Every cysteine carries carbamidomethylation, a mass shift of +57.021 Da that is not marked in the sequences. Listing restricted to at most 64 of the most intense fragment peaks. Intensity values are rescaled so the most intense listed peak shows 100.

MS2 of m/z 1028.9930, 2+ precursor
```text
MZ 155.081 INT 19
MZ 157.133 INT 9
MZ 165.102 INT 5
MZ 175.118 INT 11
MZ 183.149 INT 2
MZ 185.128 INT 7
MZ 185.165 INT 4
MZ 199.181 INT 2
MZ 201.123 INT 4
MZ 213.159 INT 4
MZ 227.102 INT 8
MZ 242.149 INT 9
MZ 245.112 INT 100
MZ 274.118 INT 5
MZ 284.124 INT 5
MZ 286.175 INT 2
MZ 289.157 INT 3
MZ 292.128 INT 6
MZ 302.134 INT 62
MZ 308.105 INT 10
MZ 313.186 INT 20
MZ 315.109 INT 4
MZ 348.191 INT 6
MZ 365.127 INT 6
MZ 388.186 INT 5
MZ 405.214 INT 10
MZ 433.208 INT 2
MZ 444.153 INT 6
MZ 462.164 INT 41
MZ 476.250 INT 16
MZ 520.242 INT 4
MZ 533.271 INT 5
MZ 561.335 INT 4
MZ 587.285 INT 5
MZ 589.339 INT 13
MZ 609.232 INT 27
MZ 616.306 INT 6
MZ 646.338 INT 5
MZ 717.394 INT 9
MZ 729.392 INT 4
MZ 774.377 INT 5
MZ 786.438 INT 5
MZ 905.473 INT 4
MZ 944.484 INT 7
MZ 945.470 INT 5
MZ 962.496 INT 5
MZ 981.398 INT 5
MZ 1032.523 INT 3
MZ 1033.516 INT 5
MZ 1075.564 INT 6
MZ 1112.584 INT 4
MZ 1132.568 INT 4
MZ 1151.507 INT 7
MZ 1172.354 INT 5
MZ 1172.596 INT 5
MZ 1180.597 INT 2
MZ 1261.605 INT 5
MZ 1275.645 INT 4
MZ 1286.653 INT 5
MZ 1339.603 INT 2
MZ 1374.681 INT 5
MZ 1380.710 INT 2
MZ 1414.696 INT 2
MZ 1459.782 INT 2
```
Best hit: YGAEYVIESTGLFTTYDK
How sure: 90%
Chemical formula: C95H137N19O32; Share of listed intensity explained: 24%
Ion assignments:
245.112	y2-NH3
274.118	b3-H2O
292.128	b3
774.377	y6
944.484	y8
1132.568	y10
1261.605	y11
1374.681	y12

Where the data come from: Conditions of this sample: organism: cyanobacterial consortium (Candidatus Phormidium alkaliphilum with heterotrophic bacteria); material: cell pellet; treatment: 13C-bicarbonate (2% 13C); setting: stirred photobioreactor, 16:8 h light:dark. The protease used was trypsin. Instrument: Q Exactive (fragmentation by HCD).